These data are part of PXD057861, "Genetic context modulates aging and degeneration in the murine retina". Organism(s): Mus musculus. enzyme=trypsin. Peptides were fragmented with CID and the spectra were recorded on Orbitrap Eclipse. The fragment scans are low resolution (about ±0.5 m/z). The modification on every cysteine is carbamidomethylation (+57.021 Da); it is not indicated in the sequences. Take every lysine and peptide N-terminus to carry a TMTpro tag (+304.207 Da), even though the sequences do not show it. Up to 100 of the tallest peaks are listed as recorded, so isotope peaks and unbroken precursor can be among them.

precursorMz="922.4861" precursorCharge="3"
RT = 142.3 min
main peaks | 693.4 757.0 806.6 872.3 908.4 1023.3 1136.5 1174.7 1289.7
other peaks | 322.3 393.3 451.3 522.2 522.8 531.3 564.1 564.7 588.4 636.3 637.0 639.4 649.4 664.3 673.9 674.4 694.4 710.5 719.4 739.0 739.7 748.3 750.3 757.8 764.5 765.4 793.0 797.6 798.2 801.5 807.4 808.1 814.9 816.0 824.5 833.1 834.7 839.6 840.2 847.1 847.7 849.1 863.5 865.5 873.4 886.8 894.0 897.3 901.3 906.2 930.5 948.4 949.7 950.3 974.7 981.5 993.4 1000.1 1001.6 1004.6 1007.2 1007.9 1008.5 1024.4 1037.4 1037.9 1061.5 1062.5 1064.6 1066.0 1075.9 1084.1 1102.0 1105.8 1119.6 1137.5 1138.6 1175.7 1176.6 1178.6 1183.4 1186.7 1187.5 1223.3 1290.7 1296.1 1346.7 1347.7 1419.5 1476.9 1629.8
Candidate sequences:
* VDSLQTLLDGPSVLVCAGNEAFR - confident, 99%
Mass error: -0.9 ppm | Matched intensity: 56% | Bond coverage: 14 of 22 | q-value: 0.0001 | Protein's organism: Mus musculus | Measured neutral mass: 2764.436 Da
Annotated peaks: 806.6 is b13-H2O^2+, 872.3 is b14^2+, 1136.5 is y10, 1023.3 is y9, 1174.7 is b8, 1289.7 is b9, 757.0 is b12-H2O^2+, 693.4 is y6, 1024.4 is y9 13C, 1346.7 is b10, 1187.5 is b20^2+, 1061.5 is b7, 1290.7 is b9 13C, 522.2 is y4, 1066.0 is b18^2+, 1137.5 is y10 13C, 710.5 is y13^2+, 863.5 is b14-H2O^2+ or b14-NH3^2+, 1296.1 is b22^2+, 1175.7 is b8 13C, 636.3 is y5, 1629.8 is b13, 694.4 is y6 13C, 393.3 is y3, 1347.7 is b10 13C, 1001.6 is b16^2+, 673.9 is b10^2+, 739.0 is y14^2+, 930.5 is b6-H2O, 719.4 is b4, 948.4 is b6